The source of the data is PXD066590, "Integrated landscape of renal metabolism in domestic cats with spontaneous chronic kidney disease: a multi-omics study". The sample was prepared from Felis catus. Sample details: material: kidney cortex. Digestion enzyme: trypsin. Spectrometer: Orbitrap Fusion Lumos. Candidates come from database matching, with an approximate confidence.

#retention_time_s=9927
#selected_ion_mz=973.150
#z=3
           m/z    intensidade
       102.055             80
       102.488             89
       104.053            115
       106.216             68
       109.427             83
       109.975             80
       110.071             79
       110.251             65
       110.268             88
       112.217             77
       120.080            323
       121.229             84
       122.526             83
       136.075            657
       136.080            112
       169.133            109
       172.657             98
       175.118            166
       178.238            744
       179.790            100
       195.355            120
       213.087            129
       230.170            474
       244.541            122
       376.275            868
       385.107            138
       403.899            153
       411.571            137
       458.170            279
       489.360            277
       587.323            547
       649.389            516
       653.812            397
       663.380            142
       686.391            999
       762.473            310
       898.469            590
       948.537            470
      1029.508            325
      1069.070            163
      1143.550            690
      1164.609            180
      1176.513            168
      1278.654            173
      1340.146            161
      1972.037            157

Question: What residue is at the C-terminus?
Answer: K, that is, lysine.

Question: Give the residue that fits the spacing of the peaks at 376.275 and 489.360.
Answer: Measured gap 113.085 versus residue mass 113.084: a match to leucine or isoleucine (L/I).

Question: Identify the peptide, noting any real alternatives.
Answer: (tmt)-LEDVPDMNYFSVNSEGEIC(cam)IK(tmt)
Estimated confidence: 0.99

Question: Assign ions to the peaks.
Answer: y1 (376.275); y2 (489.360); y3 (649.389); y4 (762.473); y6 (948.537); y8 (1164.609); y9 (1278.654); b3 (587.323); b4 (686.391); b6 (898.469); b7 (1029.508); b8 (1143.550); internal PD (213.087); internal PDMN (458.170); E immonium (102.055); M immonium (104.053); F immonium (120.080); Y immonium (136.075); whole tag (230.170)